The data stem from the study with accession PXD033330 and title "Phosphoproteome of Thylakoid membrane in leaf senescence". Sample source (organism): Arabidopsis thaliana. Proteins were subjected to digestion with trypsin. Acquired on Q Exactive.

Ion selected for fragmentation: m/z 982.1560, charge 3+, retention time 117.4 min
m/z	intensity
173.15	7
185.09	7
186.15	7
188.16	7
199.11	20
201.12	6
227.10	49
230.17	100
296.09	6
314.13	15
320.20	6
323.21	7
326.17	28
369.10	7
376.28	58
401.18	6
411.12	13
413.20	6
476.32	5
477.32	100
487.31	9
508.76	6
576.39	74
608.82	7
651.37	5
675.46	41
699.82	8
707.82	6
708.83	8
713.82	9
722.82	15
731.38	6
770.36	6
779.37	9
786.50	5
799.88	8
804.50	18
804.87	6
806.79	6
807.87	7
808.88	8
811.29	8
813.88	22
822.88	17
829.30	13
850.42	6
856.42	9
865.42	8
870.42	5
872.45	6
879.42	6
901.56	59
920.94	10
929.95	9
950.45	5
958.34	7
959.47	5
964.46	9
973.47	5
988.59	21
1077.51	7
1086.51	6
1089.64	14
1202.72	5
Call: [+42.0106]-S[+79.9663]SDDERDEK[+229.1629]ELSLTSPEVVTK[+229.1629], 0.60; alternatively [+42.0106]-SS[+79.9663]DDERDEK[+229.1629]ELSLTSPEVVTK[+229.1629], 0.40
Source protein: ERBB-3 BINDING PROTEIN 1 (EBP1, Q96327) | Protein positions: 2-22
Peak labels, assuming the first:
- 230.17: whole tag
- 477.32: y2
- 576.39: y3
- 901.56: y6
- 376.28: y1
- 227.10: internal-PE
- 675.46: y4
- 326.17: internal-PEV
- 988.59: y7
- 199.11: internal-PE-CO
- 804.50: y5
- 822.88: b12-H3PO4 2+
- 314.13: internal-SPE
- 722.82: b10-H3PO4 2+
- 1089.64: y8
- 829.30: b7-H3PO4
- 779.37: b11-H3PO4 2+
- 929.95: b14-H3PO4 2+
- 487.31: internal-EK[+229.1629]
- 958.34: b8-H3PO4
- 185.09: internal-SP
- 413.20: internal-SPEV
- 1086.51: b17-H3PO4 2+
- 731.38: internal-DEK[+229.1629]E
- 879.42: b13-H3PO4 2+
- 201.12: internal-LS
- 401.18: internal-DER
- 786.50: y5-H2O
- 973.47: b15-H3PO4 2+
- 1202.72: y9